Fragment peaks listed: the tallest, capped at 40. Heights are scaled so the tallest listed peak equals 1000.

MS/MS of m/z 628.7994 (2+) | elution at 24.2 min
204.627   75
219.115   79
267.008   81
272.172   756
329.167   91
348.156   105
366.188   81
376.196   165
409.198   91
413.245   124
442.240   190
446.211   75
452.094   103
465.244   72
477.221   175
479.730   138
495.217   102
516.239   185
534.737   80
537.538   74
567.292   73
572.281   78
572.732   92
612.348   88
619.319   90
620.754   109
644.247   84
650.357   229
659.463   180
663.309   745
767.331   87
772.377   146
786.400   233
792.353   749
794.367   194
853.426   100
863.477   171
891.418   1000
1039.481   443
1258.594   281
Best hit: FAFVEFEDPR
Confidence: high
Mods: none | Precursor mass error: -2.5 ppm | Intensity explained: 47% | Cleavages seen: 6 of 9 | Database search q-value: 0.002 | Precursor neutral mass: 1255.584 Da | Order not shown by the fragments: F1-A2, E7-D8, P9-R10
Identified fragments:
272.17	y2+
516.24	y4+
663.31	y5+
792.35	y6+
891.42	y7+
446.21	y7++
219.12	b2+
366.19	b3+
465.24	b4+

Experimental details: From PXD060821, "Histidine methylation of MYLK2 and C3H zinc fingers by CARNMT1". Organisms in this study: Caenorhabditis elegans and Homo sapiens. Experimental condition: strain: Flp-In T-REx 293 (HEK293-derived). Digestion: trypsin. Data acquired on timsTOF Pro.